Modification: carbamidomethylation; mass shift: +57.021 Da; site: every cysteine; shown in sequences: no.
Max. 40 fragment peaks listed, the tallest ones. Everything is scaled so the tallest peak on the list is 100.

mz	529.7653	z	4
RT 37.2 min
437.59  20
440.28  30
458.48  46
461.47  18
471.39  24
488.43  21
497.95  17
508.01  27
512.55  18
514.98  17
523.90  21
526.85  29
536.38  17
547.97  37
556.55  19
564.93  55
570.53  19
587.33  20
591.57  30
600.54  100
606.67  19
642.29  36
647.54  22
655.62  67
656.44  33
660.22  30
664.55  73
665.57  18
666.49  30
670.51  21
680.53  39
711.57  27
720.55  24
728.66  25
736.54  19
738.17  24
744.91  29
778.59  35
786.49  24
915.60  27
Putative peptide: QAEESDEQANVHLSKFRK
Assignment confidence: near certain
Mods: none | Theoretical neutral mass: 2115.0345 Da | Error: -1.1 ppm | Explained intensity: 42% | Bonds covered: 8 of 17 | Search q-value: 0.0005 | Species: Pogona vitticeps | Measured neutral mass: 2115.032 Da | Order not fixed by the main ion series: Q1-S5, L13-K18
Labelled peaks: 440.28 is b4-H2O, 458.48 is y7^2 or b4, 508.01 is y8^2, 564.93 is y9^2, 600.54 is y10^2, 642.29 is b6-H2O, 647.54 is y5-H2O, 660.22 is b6, 664.55 is y11^2, 778.59 is y6, 786.49 is y13^2, 915.60 is y7

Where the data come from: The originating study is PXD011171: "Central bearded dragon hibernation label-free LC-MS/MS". Taxon: Pogona vitticeps. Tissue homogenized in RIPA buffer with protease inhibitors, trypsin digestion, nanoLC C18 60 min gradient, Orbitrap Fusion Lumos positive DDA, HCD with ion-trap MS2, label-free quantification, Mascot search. The sample was digested using trypsin. The measurements were made on Orbitrap Fusion Lumos. Low-resolution MS/MS; allow 0.5 m/z on fragment masses.